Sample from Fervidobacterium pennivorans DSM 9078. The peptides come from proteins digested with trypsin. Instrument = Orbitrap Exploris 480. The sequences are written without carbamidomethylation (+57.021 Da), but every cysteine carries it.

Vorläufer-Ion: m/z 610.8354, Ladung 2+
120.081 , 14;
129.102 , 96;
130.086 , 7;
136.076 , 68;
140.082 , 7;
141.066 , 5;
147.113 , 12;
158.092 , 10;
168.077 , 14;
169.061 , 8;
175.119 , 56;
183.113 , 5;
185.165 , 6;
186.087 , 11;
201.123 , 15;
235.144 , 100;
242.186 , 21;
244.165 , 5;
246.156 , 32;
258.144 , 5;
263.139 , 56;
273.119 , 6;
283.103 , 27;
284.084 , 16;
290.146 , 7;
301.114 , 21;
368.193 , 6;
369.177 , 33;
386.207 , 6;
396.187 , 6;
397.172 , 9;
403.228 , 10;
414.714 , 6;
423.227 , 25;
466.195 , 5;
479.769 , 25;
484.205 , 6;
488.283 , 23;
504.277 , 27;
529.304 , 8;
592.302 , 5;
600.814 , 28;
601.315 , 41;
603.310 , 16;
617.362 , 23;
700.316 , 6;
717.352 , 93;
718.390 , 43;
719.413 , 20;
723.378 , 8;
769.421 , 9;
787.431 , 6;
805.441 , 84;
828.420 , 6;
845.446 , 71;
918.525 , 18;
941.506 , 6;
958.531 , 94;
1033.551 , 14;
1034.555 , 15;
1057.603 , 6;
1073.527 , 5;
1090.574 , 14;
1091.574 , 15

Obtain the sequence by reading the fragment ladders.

The precursor ion at m/z 610.8354 carries charge 2+, so its neutral mass is 1219.656 Da.

y ions in order from the C-terminus, measured from water plus a proton (19.018):
y1 175.119: +156.101 = R
y2 246.156: +71.037 = A
y4 488.283: +242.127 = a gap that could be E + L/I, or K + N
y5 603.310: +115.027 = D
y6 717.352: +114.042 = N
y7 845.446: +128.094 = K
y8 958.531: +113.085 = L/I
y9 1057.603: +99.072 = V
Mass difference, last y ion to MH+: 163.06 = Y

What the steps support is YVLKND<242.127>AR; they leave the rest open. Mass does not tell L from I, so L stands for either.

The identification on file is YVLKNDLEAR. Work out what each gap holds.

242.127: LE, 242.127 by calculation
Calculated mass 1219.656 Da; observed 1219.656 Da.

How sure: 99%
What each peak is:
- a2, 235.144
- y8, 958.531
- y6, 717.352
- y7, 845.446
- immonium Y, 136.076
- b2, 263.139
- y1, 175.119
- y2, 246.156
- y8²⁺, 479.769
- y7²⁺, 423.227
- y4, 488.283
- internal LK, 242.186
- y5, 603.310
- y1-NH3, 158.092
- y9²⁺, 529.304
- y7-NH3, 828.420
- y8-NH3, 941.506
- y7-NH3²⁺, 414.714
- y9, 1057.603